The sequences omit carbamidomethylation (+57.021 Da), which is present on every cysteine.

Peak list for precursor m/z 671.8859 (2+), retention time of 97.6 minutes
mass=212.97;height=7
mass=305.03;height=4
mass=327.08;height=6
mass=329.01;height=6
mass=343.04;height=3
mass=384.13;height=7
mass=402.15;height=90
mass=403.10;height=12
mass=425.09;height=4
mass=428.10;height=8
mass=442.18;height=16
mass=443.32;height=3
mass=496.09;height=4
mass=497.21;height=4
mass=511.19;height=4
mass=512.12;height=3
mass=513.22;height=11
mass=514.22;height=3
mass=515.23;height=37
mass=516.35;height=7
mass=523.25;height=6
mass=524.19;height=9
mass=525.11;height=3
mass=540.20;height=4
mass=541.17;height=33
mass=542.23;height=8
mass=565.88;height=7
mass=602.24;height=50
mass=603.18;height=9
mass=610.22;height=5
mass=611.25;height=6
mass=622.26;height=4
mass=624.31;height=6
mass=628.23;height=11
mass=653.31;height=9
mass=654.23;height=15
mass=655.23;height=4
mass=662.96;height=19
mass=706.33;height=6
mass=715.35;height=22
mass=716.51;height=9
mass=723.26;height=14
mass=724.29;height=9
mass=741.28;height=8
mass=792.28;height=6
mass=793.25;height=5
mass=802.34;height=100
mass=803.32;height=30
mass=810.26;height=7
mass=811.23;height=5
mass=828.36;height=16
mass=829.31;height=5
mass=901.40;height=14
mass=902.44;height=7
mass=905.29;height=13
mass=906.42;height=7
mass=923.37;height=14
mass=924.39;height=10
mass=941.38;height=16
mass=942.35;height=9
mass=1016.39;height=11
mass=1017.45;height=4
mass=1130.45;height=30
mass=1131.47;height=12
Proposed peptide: VLNDVSLSLPTGK [99%]
Chemical formula: C59H103N15O20; Calculated monoisotopic mass: 1341.7504 Da; Precursor mass error: +5.1 ppm; Intensity explained: 84%; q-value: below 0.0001; Taxon: Escherichia coli; Measured neutral mass: 1341.757 Da; Order not shown by the fragments: T11-K13
Identified fragments:
| m/z | ion |
|---|---|
| 802.34 | y8 |
| 402.15 | y4 |
| 602.24 | y6 |
| 515.23 | y5 |
| 541.17 | b5 |
| 1130.45 | y11 |
| 803.32 | y8 13C |
| 715.35 | y7 |
| 662.96 | precursor-H2O(2+) |
| 442.18 | b4 |
| 828.36 | b8 |
| 941.38 | b9 |
| 901.40 | y9 |
| 923.37 | b9-H2O |
| 723.26 | b7-H2O |
| 1131.47 | y11 13C |
| 403.10 | y4 13C |
| 628.23 | b6 |
| 513.22 | a5 |
| 1016.39 | y10 |
| 603.18 | y6 13C |
| 524.19 | b5-NH3 |
| 716.51 | y7 13C |
| 942.35 | b9 13C |
| 542.23 | b5 13C |
| 741.28 | b7 |
| 384.13 | y4-H2O |
| 516.35 | y5 13C |
| 810.26 | b8-H2O |
| 212.97 | b2 |
| 902.44 | y9 13C |
| 565.88 | y11(2+) |
| 523.25 | b5-H2O |
| 611.25 | b6-NH3 |
| 327.08 | b3 |
| 610.22 | b6-H2O |
| 829.31 | b8 13C |
| 622.26 | y12(2+) |
| 425.09 | b4-NH3 |
| 305.03 | y3 |
| 1017.45 | y10 13C |
| 443.32 | b4 13C |
| 525.11 | b5-NH3 13C |

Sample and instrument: The sample comes from Escherichia coli. Experimental condition: material: cells. The digestion used trypsin. Mass spectrometer: LTQ Orbitrap Elite. Fragmentation method: CID. Expect fragment mass errors of up to 0.5 m/z.